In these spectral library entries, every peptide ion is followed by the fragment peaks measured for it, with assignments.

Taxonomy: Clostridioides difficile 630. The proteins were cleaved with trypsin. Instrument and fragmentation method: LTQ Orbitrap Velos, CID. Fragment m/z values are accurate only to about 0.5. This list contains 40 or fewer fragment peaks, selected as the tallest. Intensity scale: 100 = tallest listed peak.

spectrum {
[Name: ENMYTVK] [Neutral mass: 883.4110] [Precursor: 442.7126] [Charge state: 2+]
| m/z | Abund | assignment |
| :-: | :-: | :-: |
| 147.08 | 5 | y1 |
| 201.18 | 11 |  |
| 202.13 | 4 |  |
| 226.05 | 6 | b2-H2O |
| 229.13 | 11 | y2-NH3 |
| 230.11 | 6 |  |
| 246.14 | 10 | y2 |
| 281.03 | 8 |  |
| 321.39 | 3 | y5^2 |
| 329.15 | 3 | y3-H2O |
| 347.23 | 55 | y3 or a3 |
| 348.26 | 4 |  |
| 357.12 | 22 | b3-H2O |
| 401.09 | 5 |  |
| 407.16 | 3 |  |
| 409.81 | 5 |  |
| 410.97 | 3 |  |
| 416.00 | 6 |  |
| 423.28 | 10 |  |
| 424.80 | 65 |  |
| 426.14 | 20 |  |
| 430.50 | 3 |  |
| 433.55 | 100 | precursor-H2O^2 |
| 434.20 | 19 |  |
| 492.20 | 10 | y4-H2O |
| 510.29 | 38 | y4 |
| 511.33 | 3 | y4 isotope |
| 520.16 | 29 | b4-H2O |
| 524.27 | 5 |  |
| 603.16 | 4 |  |
| 621.19 | 9 | b5-H2O |
| 641.43 | 11 | y5 |
| 652.50 | 3 |  |
| 653.35 | 16 |  |
| 654.36 | 32 |  |
| 655.36 | 16 |  |
| 656.37 | 4 |  |
| 659.45 | 4 |  |
| 702.35 | 10 |  |
| 703.34 | 3 |  |
}
Probability: 0.99